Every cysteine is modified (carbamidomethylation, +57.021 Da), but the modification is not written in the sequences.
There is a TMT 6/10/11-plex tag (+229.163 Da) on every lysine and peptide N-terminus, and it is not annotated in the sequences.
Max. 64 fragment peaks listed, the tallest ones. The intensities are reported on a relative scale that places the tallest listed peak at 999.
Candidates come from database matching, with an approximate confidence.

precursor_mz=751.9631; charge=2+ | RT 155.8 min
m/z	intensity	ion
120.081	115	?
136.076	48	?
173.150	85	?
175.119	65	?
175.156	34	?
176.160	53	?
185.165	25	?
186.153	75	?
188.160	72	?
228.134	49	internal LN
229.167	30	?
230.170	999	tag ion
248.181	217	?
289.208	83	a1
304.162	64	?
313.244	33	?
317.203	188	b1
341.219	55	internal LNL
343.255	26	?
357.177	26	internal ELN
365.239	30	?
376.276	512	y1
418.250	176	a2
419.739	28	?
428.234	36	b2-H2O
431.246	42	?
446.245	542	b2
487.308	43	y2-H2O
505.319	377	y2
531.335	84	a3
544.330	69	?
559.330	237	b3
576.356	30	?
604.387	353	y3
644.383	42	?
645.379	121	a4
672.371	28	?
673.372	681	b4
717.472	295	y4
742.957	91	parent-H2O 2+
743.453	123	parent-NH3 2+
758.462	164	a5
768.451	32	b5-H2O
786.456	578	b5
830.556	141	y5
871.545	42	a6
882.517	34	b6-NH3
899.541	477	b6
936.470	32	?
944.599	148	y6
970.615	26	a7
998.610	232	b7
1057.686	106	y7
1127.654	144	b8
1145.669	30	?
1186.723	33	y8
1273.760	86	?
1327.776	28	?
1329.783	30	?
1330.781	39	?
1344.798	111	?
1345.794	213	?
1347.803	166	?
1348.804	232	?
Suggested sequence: SELNLLVEK - 99%
Modified residues: only the fixed ones
Elemental formula: C62[13C]8H121N13[15N]2O20
Mass error: -0.3 ppm
Bond coverage: 8 of 8
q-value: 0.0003
From protein: Microtubule-actin cross-linking factor 1, isoforms 1/2/3/4/5 (MACF1, Q9UPN3)
Protein's organism: Homo sapiens
Neutral mass: 1501.912 Da

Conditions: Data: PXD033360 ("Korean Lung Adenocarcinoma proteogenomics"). This one is from Homo sapiens. Recorded for this sample: material: lung tissue; clinical group: never-smoker lung adenocarcinoma without EGFR or ALK alteration; extract: tryptic peptides, high-pH reversed-phase fraction, global proteome; fraction: 22. Proteolysis: trypsin. Instrument and fragmentation method: Q Exactive, HCD.